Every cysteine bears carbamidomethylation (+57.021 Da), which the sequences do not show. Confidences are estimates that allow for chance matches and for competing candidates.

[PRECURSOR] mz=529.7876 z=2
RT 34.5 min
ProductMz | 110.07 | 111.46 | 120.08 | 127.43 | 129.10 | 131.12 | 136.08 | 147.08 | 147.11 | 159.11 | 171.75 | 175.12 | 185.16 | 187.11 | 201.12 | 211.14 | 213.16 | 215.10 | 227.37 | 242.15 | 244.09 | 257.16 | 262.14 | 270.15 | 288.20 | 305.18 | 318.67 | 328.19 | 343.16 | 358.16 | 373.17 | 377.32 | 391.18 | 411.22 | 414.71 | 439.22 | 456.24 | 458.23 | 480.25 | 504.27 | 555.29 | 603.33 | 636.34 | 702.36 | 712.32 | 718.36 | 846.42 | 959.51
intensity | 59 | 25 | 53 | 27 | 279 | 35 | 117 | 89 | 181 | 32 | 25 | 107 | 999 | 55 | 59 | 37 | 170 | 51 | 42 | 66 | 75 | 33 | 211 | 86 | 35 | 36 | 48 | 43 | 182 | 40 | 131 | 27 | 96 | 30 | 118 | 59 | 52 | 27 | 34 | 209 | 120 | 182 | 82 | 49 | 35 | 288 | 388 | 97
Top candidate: VIQDVLEDK - 99%
Modified residues: none
Formula: C46H79N11O17
Precursor error: -4.6 ppm
Fragment assignments: 129.10 [y1-H2O], 147.11 [y1], 185.16 [a2], 187.11 [internal DV-CO], 213.16 [b2], 215.10 [internal DV], 242.15 [internal IQ], 244.09 [internal QD], 262.14 [y2], 328.19 [internal DVL], 343.16 [internal QDV], 358.16 [internal LED], 373.17 [y3-H2O], 391.18 [y3], 414.71 [y7-H2O^2], 439.22 [b4-NH3], 456.24 [b4], 480.25 [y8^2], 504.27 [y4], 603.33 [y5], 718.36 [y6], 846.42 [y7], 959.51 [y8]

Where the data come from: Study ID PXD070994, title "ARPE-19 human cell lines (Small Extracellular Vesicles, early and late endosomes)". Sample from Homo sapiens. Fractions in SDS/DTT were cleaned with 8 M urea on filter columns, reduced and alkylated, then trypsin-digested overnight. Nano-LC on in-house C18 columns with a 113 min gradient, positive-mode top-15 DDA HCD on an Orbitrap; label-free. The proteins had been digested by trypsin. MS instrument: Q Exactive HF.